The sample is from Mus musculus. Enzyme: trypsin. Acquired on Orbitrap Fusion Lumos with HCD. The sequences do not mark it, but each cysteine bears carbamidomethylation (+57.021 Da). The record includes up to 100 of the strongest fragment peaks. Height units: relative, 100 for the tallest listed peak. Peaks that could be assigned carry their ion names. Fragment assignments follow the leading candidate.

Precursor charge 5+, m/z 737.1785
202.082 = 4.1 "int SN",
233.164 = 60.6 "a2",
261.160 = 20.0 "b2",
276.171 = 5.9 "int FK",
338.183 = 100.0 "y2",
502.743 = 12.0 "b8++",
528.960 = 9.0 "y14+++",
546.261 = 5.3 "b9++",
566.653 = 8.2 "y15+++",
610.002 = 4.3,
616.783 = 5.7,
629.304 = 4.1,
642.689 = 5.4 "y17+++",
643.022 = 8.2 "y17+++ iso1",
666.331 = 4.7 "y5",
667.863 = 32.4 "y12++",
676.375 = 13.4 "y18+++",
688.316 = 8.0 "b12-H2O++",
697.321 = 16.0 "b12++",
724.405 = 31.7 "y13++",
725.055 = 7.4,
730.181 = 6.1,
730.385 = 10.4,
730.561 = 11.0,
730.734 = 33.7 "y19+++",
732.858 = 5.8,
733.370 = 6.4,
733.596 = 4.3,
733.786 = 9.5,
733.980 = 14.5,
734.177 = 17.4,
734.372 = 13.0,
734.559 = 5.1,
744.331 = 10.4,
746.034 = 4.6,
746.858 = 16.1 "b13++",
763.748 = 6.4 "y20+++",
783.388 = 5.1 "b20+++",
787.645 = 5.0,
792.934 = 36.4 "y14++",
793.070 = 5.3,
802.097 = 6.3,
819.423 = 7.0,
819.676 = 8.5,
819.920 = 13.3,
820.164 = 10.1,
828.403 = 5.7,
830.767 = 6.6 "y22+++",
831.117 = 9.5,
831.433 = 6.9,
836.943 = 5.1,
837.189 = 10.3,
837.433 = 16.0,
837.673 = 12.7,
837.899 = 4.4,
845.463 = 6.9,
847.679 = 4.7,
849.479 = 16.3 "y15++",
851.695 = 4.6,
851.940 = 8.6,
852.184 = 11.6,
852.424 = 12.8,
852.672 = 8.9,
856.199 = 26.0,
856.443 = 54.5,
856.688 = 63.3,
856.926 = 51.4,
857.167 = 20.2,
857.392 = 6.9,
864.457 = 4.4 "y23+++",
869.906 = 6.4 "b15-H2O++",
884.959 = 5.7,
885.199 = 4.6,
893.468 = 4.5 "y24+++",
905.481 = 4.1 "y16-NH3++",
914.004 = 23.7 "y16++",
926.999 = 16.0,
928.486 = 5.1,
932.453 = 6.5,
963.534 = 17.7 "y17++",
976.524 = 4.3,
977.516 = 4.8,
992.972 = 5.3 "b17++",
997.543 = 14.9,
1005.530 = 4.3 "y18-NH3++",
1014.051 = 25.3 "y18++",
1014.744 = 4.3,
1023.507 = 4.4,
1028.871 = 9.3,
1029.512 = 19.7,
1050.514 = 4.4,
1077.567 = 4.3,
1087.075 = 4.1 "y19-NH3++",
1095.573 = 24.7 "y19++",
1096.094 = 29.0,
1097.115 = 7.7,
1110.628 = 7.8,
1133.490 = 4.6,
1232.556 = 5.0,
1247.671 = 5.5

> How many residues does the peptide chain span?
Peptide length = 32 residues.

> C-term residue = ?
R, that is, arginine.

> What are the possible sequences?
{"FIFKESHDSTSNVYTVELHIGKVVLGDRGDYR": "99%"}